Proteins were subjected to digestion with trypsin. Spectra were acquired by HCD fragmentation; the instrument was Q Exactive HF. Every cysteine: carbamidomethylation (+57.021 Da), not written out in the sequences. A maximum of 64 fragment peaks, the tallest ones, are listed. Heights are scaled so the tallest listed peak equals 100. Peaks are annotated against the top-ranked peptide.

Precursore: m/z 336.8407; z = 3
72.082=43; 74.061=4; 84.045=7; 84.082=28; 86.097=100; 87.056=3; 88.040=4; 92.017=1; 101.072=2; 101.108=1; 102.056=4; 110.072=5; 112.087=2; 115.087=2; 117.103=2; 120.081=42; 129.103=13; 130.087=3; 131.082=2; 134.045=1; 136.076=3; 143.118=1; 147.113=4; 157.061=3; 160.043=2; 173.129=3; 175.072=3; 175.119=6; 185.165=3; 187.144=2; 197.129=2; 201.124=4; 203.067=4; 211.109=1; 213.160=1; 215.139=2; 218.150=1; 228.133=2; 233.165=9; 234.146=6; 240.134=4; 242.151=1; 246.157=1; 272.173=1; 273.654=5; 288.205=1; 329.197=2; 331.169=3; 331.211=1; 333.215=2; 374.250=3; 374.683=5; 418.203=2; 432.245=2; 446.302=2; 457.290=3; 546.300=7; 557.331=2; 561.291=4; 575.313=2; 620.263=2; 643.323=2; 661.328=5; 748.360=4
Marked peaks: 147.113 [y1 +K]; 74.061 [y1²⁺]; 218.150 [y2 +A]; 374.250 [y3 +R]; 546.300 [y5 +GD]; 273.654 [y5²⁺]; 661.328 [y6 +D]; 331.169 [y6²⁺]; 748.360 [y7 +S]; 374.683 [y7²⁺]; 129.103 [y1-H2O]; 130.087 [y1-NH3]; 201.124 [y2-NH3]; 643.323 [y6-H2O]; 233.165 [a2]; 175.072 [int SD-CO]; 203.067 [int SD]; 84.082 [immonium K-NH3]; 86.097 [immonium L/I]; 88.040 [immonium D]; 101.108 [immonium K]; 112.087 [immonium R-NH3]; 120.081 [immonium F]
Proposed sequence: FLSDGDRAK
Match probability: 99%
Alternatives: none found
Modified residues: none; Formula: C43H69N13O15; Mass error: -3.3 ppm; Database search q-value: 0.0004; Observed mass: 1007.500 Da; Order not shown by the fragments: F1-L2, G5-D6